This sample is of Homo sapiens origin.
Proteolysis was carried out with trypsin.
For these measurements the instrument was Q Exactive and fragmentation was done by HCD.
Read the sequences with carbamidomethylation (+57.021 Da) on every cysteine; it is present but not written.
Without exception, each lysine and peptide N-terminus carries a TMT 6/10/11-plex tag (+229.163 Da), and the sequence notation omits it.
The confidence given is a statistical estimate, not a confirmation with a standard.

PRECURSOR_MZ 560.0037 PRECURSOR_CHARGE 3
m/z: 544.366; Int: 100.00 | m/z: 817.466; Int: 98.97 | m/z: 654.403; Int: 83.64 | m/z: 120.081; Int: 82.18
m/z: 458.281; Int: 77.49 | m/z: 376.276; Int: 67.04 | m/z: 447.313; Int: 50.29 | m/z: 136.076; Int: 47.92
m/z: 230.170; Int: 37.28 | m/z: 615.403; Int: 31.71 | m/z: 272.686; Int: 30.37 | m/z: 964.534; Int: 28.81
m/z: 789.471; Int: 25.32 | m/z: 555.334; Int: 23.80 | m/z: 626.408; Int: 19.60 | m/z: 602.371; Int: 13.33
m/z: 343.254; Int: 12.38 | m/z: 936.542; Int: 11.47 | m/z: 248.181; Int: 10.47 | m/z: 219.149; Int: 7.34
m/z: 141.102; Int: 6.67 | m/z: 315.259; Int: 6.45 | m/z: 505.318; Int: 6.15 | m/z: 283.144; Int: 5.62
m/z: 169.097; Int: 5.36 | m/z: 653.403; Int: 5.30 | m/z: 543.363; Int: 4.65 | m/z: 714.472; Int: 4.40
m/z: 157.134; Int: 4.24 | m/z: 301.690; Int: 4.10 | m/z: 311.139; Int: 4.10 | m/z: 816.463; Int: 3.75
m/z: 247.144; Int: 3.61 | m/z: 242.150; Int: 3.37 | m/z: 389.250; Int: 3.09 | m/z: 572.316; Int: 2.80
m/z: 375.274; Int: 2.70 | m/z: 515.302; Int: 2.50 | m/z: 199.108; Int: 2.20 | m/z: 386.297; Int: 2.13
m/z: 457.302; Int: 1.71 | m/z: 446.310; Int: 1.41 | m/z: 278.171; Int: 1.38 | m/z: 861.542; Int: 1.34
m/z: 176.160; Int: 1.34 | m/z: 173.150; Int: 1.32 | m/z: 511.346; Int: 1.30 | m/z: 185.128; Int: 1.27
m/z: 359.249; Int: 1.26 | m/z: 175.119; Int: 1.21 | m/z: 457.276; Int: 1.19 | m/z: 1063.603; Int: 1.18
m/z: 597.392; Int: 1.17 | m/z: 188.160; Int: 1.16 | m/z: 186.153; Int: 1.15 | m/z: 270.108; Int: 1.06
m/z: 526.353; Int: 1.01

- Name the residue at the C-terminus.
  K = lysine.

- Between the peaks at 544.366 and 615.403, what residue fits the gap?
  The step is 71.037; alanine (A) has residue mass 71.037 and matches it.

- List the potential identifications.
  LDPVYFVAPAK [99%]

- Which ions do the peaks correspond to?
  376.276 = y1, 447.313 = y2, 544.366 = y3, 272.686 = y3++, 615.403 = y4, 714.472 = y5, 861.542 = y6, 343.254 = b1, 458.281 = b2, 555.334 = b3, 654.403 = b4, 817.466 = b5, 964.534 = b6, 1063.603 = b7, 359.249 = y1-NH3, 526.353 = y3-H2O, 597.392 = y4-H2O, 315.259 = a1, 626.408 = a4, 789.471 = a5, 936.542 = a6, 141.102 = int(AP-CO), 169.097 = int(AP), 219.149 = int(FV-CO), 247.144 = int(FV), 283.144 = int(YF-CO), 311.139 = int(YF), 120.081 = imm(F), 136.076 = imm(Y), 230.170 = cleaved tag

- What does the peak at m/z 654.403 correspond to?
  The ion at m/z 654.403 is b4, corresponding to the first 4 residues (LDPV), charge 1+.

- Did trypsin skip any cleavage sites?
  No.